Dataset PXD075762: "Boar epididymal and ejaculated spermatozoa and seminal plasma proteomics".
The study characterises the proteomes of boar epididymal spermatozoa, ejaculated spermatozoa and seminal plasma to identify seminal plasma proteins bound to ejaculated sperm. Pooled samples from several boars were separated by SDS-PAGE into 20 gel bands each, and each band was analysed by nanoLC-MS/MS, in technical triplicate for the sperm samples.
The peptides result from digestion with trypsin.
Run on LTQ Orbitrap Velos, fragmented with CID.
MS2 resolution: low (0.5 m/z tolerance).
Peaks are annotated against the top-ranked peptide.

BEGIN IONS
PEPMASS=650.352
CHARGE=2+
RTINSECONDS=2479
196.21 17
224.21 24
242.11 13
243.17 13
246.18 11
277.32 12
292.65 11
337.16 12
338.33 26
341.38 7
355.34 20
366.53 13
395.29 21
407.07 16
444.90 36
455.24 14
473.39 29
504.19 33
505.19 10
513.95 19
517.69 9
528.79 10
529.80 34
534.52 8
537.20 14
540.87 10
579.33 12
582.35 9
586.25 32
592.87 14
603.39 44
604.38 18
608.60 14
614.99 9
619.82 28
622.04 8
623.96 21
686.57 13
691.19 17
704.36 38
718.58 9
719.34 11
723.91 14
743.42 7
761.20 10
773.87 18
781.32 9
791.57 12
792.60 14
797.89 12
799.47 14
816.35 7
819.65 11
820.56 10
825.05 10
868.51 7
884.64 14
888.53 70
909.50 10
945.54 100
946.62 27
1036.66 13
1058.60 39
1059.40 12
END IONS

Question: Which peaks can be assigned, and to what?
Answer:
- 224.21: b2-H2O
- 242.11: b2
- 246.18: y2
- 338.33: b3-NH3
- 355.34: b3
- 395.29: b4-NH3
- 444.90: y8^2+
- 473.39: y9^2+
- 504.19: y4
- 505.19: y4 isotope
- 529.80: y10^2+
- 579.33: b6-NH3
- 586.25: y11^2+ or y5-NH3
- 603.39: y5
- 604.38: y5 isotope
- 704.36: y6
- 791.57: y7
- 888.53: y8
- 945.54: y9
- 946.62: y9 isotope
- 1036.66: b10-H2O
- 1058.60: y10

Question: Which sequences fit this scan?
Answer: QLIGPSTVEEAR
Match probability: 99%

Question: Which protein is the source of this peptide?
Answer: Thioredoxin domain-containing protein 3 (A0A4X1URH2), residues 394 to 405 (other genes whose proteins hold it: 11).

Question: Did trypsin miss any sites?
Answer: No missed cleavages.

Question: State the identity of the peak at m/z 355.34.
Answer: Ion b3 is the peak at m/z 355.34: the first 3 residues (QLI), charge 1+.